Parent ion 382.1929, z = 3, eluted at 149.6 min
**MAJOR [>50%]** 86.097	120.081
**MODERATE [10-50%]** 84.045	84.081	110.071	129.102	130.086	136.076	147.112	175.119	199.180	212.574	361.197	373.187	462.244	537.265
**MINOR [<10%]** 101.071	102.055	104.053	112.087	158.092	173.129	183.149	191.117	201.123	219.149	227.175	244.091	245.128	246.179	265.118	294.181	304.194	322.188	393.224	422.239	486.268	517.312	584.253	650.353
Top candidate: GGHQFGVTWR
ID confidence: 0.90
PTMs: none
Matched intensity: 31%
Bond coverage: 4 of 9
From protein: Small ribosomal subunit protein mS39 (PTCD3, F7DQG3)
Peaks accounted for:
immonium Q-NH3: 84.045
immonium Q: 101.071
immonium H: 110.071
immonium R-NH3: 112.087
immonium F: 120.081
y1-NH3+: 158.092
y1+: 175.119
y2+: 361.197
y3+: 462.244
b6+: 584.253

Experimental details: The study's record names Callithrix jacchus and Mus musculus. Experimental condition: health: normal; time: adult; extract: postsynaptic density fraction. The enzyme used for digestion was trypsin. Spectra were recorded on Q Exactive HF-X using HCD fragmentation.